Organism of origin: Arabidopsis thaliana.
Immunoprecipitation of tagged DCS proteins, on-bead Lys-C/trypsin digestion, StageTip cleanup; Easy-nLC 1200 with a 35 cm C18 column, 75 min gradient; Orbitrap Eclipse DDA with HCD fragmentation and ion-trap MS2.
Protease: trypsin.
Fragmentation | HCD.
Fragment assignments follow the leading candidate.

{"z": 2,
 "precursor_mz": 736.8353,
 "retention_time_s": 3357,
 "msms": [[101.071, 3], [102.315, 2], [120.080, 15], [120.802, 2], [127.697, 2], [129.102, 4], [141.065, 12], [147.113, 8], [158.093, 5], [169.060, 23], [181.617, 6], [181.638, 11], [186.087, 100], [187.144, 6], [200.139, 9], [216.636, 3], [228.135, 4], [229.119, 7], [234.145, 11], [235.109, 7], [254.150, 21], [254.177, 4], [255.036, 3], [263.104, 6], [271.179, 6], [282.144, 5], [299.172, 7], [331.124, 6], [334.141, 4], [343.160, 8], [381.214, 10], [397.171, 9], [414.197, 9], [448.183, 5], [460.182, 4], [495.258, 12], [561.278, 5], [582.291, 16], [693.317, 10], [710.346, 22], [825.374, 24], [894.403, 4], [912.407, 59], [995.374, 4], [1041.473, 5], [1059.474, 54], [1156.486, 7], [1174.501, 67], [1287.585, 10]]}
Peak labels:
- y1, 147.113
- y2, 234.145
- y3, 381.214
- y4, 495.258
- y5, 582.291
- y6, 710.346
- y7, 825.374
- y8, 912.407
- y9, 1059.474
- y10, 1174.501
- y11, 1287.585
- b2, 186.087
- b3, 299.172
- b4, 414.197
- y1-H2O, 129.102
- y6-NH3, 693.317
- y8-H2O, 894.403
- y9-H2O, 1041.473
- y10-H2O, 1156.486
- b2-NH3, 169.060
- b3-NH3, 282.144
- b4-NH3, 397.171
- a2, 158.093
- a3, 271.179
- internal NI-CO, 200.139
- internal NI, 228.135
- internal ID, 229.119
- internal FS, 235.109
- internal DF, 263.104
- internal SDQ, 331.124
- internal NID, 343.160
- Imm-Q, 101.071
- Imm-F, 120.080
Possible identities:
  ANIDFSDQSNFSK [very strong, 99%]
PTMs: none | Formula: C63H93N17O24 | Calculated mass: 1471.6579 Da | Precursor mass error: -1.3 ppm | Matched intensity: 85% | Cleavages seen: 11 of 12 | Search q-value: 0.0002 | Neutral mass: 1471.656 Da | Specificity: one end was not made by the enzyme | Order taken from the database: A1-N2